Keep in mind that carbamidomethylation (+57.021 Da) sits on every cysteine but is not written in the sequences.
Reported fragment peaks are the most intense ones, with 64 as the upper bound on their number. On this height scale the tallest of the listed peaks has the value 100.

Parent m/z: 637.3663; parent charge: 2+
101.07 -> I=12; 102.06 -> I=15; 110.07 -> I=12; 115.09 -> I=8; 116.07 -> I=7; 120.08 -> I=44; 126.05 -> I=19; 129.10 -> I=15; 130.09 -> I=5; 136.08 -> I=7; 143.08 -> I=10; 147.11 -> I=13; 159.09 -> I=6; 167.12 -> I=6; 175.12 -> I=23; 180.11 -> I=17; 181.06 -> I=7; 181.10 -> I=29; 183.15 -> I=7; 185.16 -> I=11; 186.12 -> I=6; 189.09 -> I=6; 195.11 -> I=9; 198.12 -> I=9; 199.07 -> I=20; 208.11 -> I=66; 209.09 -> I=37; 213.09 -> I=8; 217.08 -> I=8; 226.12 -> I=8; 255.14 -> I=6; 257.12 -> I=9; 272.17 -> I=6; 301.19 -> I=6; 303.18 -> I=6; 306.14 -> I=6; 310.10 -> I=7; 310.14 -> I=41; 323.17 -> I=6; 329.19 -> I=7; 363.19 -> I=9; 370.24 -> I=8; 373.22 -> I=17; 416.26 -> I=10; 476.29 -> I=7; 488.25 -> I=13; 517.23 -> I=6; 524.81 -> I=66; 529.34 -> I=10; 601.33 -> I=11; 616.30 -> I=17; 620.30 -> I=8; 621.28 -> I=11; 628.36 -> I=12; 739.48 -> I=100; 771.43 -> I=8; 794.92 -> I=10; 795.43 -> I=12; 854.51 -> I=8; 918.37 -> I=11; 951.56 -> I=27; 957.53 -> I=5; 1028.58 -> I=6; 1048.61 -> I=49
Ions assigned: 175.12: y1; 303.18: y2; 416.26: y3; 529.34: y4; 739.48: y6; 370.24: y6^2; 854.51: y7; 951.56: y8; 476.29: y8^2; 1048.61: y9; 524.81: y9^2; 226.12: b2; 323.17: b3; 208.11: b2-H2O; 209.09: b2-NH3; 306.14: b3-NH3; 101.07: a1; 198.12: a2; 628.36: precursor-H2O^2; 167.12: PP-CO internal; 195.11: PP internal; 213.09: PD internal; 310.14: PPD internal
Peptide: QPPPDPLLLQR
Probability: 0.99
PTMs: none; Formula: C58H96N16O16; Calculated monoisotopic mass: 1272.7190 Da; Precursor error: -0.8 ppm; Matched intensity: 54%; Neutral mass: 1272.718 Da; Residues whose order the peaks leave open: Q1-P2, P6-L7

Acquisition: This one is from Homo sapiens. The sample: run type: fraction series; strain: HCCLM3; material: cells; health: hepatocellular carcinoma; method: Q Exactive, data-dependent LC-MS/MS. Note that fragmentation was by HCD.